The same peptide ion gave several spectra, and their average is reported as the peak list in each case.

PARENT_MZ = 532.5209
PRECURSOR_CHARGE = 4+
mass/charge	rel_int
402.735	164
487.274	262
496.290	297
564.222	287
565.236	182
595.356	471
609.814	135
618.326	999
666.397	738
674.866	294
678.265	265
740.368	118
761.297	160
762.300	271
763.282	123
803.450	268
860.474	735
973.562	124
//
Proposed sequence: YGLDDNTIDFIGHAVALHR
Est. probability: 99%
PTMs: none
Formula: C95H143N27O29
Monoisotopic mass: 2126.0545 Da
Share of listed intensity explained: 85%
Bond coverage: 10 of 18
Stretches of unproven order: Y1-D5, D9-F10, A16-R19
Ion assignments: 487.27 y9++, 496.29 y4, 564.22 b5, 595.36 y5, 609.81 y11-NH3++, 618.33 y11++, 666.40 y6, 674.87 y12++, 678.27 b6, 761.30 b7-H2O, 803.45 y7, 860.47 y8, 973.56 y9

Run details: Taxonomy: Zea mays. The method of fragmentation was CID.